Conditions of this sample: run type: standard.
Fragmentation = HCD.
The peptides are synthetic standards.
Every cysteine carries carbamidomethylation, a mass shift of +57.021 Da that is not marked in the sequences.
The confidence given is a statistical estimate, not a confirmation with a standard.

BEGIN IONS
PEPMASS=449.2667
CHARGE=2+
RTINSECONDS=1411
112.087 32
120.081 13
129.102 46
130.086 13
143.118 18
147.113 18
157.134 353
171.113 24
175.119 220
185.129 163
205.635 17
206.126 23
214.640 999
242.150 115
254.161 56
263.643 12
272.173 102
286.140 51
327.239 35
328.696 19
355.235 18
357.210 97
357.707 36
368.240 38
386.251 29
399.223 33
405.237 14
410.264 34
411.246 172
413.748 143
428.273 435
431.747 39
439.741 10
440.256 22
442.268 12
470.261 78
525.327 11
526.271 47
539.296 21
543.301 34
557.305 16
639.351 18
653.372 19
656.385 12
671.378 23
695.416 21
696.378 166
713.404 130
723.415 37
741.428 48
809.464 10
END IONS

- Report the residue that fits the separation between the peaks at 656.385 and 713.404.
  A residue mass of 57.021, that of glycine (G), matches the observed gap of 57.019.

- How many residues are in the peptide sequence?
  It contains 8 residues.

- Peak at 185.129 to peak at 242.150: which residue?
  Taking the difference yields 57.021, in agreement with glycine (G), residue mass 57.021.

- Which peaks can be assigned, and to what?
  m/z 112.087: Imm-R-NH3
m/z 143.118: int LG-CO
m/z 157.134: a2
m/z 171.113: int LG
m/z 175.119: y1
m/z 185.129: b2
m/z 242.150: b3
m/z 254.161: int PR
m/z 263.643: y4-NH3++
m/z 286.140: int GLD
m/z 327.239: a4
m/z 328.696: y5++
m/z 355.235: b4
m/z 357.210: y6++
m/z 399.223: int LGLD
m/z 405.237: y7-NH3++
m/z 410.264: y3-H2O
m/z 411.246: y3-NH3
m/z 413.748: y7++
m/z 428.273: y3
m/z 442.268: a5
m/z 470.261: b5
m/z 526.271: y4-NH3
m/z 543.301: y4
m/z 639.351: y5-NH3
m/z 656.385: y5
m/z 695.416: a7
m/z 696.378: y6-NH3
m/z 713.404: y6
m/z 723.415: b7
m/z 809.464: y7-NH3

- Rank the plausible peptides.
  ALGLDPRR
Est. probability: 99%
Other candidates: none

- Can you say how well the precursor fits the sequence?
  Computed m/z 449.2669, giving -0.4 ppm error.

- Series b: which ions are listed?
  b2, b3, b4, b5 and b7.